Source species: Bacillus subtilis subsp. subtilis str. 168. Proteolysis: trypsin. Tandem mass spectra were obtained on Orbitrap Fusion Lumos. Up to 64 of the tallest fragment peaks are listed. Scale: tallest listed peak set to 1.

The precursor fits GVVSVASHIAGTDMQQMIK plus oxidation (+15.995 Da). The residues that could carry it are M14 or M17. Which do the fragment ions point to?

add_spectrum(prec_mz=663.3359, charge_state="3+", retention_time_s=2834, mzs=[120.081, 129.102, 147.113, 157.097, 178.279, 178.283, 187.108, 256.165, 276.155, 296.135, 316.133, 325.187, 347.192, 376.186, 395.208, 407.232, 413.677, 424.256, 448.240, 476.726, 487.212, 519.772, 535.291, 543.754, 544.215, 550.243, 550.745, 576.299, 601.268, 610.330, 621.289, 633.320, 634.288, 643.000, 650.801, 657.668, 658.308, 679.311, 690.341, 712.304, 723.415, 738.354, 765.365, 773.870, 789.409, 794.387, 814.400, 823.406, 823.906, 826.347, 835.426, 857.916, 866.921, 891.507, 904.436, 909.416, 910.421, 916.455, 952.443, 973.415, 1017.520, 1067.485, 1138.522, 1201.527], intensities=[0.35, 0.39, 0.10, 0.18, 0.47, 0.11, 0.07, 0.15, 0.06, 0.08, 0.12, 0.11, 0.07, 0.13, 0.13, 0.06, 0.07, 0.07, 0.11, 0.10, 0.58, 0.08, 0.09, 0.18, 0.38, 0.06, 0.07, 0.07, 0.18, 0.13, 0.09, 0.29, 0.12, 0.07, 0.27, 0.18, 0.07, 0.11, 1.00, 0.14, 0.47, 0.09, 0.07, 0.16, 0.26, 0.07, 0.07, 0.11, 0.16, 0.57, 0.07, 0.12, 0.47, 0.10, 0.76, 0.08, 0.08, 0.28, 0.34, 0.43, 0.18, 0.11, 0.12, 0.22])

It sits on M17: GVVSVASHIAGTDMQQM(ox)IK. Fits M17, not M14: y3 at 407.232 and y4 at 535.291.

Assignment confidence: near certain, 98%
Fragment ions: {"147.11": "y1", "407.23": "y3", "535.29": "y4", "794.39": "y6", "909.42": "y7", "1067.49": "y9", "1138.52": "y10", "738.35": "y13^2", "773.87": "y14^2", "823.41": "y15^2", "866.92": "y16^2", "916.46": "y17^2", "157.10": "b2", "256.17": "b3", "814.40": "y15-H2O^2", "857.92": "y16-H2O^2", "325.19": "b4-H2O", "424.26": "b5-H2O", "129.10": "a2", "296.14": "internal ASH", "823.91": "y15^2 M+1", "910.42": "y7 M+1"}